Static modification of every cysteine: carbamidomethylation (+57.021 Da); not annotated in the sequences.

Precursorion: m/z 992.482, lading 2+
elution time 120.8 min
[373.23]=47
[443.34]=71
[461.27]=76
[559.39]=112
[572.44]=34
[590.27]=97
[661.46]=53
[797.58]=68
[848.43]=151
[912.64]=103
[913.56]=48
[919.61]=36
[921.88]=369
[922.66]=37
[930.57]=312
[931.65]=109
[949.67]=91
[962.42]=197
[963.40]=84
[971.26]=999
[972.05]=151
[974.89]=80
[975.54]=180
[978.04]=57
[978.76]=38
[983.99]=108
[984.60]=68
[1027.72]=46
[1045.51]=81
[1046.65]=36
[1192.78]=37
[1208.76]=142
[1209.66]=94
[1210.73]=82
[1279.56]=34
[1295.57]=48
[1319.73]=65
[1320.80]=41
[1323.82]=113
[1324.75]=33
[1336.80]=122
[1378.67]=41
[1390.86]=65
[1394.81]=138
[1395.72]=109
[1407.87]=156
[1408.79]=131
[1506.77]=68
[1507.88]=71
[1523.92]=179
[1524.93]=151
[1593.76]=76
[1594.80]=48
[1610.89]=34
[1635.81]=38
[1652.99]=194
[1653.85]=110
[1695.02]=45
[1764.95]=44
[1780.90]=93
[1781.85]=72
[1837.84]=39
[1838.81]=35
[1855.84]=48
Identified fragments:
y15^2: 921.88
y8: 930.57
b13: 1652.99
b12: 1523.92
y12: 1407.87
b12 isotope: 1524.93
y10: 1208.76
b11: 1394.81
y12 isotope: 1408.79
y11: 1336.80
b10: 1323.82
b4-H2O: 559.39
b13 isotope: 1653.85
b11 isotope: 1395.72
y8 isotope: 931.65
y8-H2O or y15-H2O^2: 912.64
y5: 590.27
y10 isotope: 1209.66
b14: 1780.90
b9: 1210.73
y9: 1045.51
y4: 461.27
b14 isotope: 1781.85
y4-H2O: 443.34
b12-NH3 isotope: 1507.88
y13^2: 797.58
b12-NH3: 1506.77
y11-NH3: 1319.73
y12-NH3: 1390.86
y6: 661.46
b3-H2O: 373.23
y9-H2O: 1027.72
y14: 1695.02
y11-NH3 isotope: 1320.80
b13-NH3: 1635.81
b9-H2O: 1192.78
y9 isotope: 1046.65
b15^2: 919.61
y5-H2O: 572.44
b10 isotope: 1324.75
Proposed sequence: [+43.0058]-VFTWAQYDRIAEEQGK
Confidence: good
Modified residues: carbamylation on the N-terminus
Monoisotopic mass: 1982.9486 Da
Explained intensity: 59%
Bond coverage: 15 of 15
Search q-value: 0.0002
Protein match: Isocitrate dehydrogenase [NADP] (icd, P39126)
Organism: Bacillus subtilis

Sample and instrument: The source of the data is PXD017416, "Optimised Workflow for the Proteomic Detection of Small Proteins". Derived from Bacillus subtilis subsp. subtilis str. 168. Sample conditions: strain: 168 trp+; material: cells; extract: Lys-C digest; method: LTQ Orbitrap Elite, CID. Ions fragmented via CID. The fragment scans are low resolution (about ±0.5 m/z).